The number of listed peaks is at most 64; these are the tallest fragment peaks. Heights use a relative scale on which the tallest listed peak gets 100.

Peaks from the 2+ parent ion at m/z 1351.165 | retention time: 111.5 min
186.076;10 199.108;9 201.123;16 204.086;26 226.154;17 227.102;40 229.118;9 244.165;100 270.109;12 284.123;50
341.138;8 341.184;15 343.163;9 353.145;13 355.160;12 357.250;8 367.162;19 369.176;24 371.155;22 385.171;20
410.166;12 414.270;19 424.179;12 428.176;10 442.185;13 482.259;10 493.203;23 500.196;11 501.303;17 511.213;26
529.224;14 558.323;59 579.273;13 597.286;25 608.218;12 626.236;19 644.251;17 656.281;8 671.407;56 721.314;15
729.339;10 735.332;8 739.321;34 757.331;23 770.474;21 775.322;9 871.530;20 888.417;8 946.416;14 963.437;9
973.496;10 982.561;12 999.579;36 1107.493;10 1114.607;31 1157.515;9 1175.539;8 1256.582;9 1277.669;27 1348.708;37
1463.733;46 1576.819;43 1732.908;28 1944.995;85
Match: DISGPEGTPDGVIDAYDQTVLGSGLPK
How sure: near certain
Formula: C117H185N29O44 | Calculated mass: 2700.3130 Da | Explained intensity: 72% | Bond coverage: 18 of 26 | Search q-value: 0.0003 | Order not shown by the fragments: D1-I2, S3-G7, P9-D10, G11-V12, P26-K27
What each peak is:
199.11,int TP
201.12,a2
226.15,y2-H2O
227.10,int PE
229.12,b2
244.17,y2
270.11,int PDG
284.12,int GPE
355.16,b4-H2O
357.25,y3
369.18,int PDGV
371.16,int SGPE
385.17,int PEGT
414.27,y4
482.26,int PDGVI
501.30,y5
558.32,y6
597.29,int PDGVID
656.28,b7
671.41,y7
729.34,a8
739.32,b8-H2O
757.33,b8
770.47,y8
871.53,y9
982.56,y10-NH3
999.58,y10
1107.49,b12-H2O
1114.61,y11
1277.67,y12
1348.71,y13
1463.73,y14
1576.82,y15
1732.91,y17
1945.00,y19

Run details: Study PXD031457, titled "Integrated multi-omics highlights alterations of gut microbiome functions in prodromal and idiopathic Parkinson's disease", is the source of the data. The sample: organism: human gut metagenome; material: feces. Digestion: trypsin. Spectra from Q Exactive HF.